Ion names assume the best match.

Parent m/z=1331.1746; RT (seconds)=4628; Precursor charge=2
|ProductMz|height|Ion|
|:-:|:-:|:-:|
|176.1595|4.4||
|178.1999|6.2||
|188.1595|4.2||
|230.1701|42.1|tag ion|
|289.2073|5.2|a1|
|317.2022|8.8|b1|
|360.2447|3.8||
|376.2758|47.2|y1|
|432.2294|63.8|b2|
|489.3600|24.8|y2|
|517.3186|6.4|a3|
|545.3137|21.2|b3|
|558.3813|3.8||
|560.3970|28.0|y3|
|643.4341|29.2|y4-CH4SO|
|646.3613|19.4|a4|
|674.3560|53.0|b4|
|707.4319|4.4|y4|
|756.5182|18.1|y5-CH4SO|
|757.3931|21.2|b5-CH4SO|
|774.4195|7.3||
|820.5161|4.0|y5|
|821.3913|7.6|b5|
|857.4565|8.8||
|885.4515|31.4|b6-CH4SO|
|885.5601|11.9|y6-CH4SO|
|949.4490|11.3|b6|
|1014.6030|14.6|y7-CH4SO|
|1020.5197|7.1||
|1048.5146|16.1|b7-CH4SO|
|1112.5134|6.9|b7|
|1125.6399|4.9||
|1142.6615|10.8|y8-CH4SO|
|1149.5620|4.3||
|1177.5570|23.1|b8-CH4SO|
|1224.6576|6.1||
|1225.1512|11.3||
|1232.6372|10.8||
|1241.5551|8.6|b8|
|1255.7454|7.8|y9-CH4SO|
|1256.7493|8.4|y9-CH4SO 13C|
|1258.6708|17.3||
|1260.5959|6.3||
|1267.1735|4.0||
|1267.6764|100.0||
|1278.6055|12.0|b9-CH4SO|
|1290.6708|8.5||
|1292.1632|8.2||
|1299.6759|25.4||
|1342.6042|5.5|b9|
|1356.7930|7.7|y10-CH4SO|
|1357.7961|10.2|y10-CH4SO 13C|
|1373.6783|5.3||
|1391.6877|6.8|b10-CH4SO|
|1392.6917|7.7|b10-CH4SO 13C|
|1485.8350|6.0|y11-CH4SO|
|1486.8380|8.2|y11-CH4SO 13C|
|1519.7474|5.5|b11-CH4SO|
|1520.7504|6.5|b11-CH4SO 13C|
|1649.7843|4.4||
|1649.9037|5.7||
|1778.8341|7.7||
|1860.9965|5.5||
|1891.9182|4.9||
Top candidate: [TMT6plex]-SDLEM[Oxidation]QYETLQEELM[Oxidation]ALK[TMT6plex] [very strong, 99%]
Calculated monoisotopic mass: 2660.3331 Da | Mass error: +0.6 ppm | Bonds covered: 14 of 17 | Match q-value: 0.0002 | Measured neutral mass: 2660.335 Da | Order taken from the database: L10-E13

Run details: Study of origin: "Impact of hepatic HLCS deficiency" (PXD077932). The sample is from Mus musculus. Sample conditions: run type: fraction series; material: liver; genotype: Hlcs floxed; time: 24 h fasted; tmt mix: eGFP-injected control and iCre-injected Hlcs liver knockout; fraction: 13. Cleaved with trypsin. Precursors were fragmented using HCD; instrument: Orbitrap Fusion Lumos.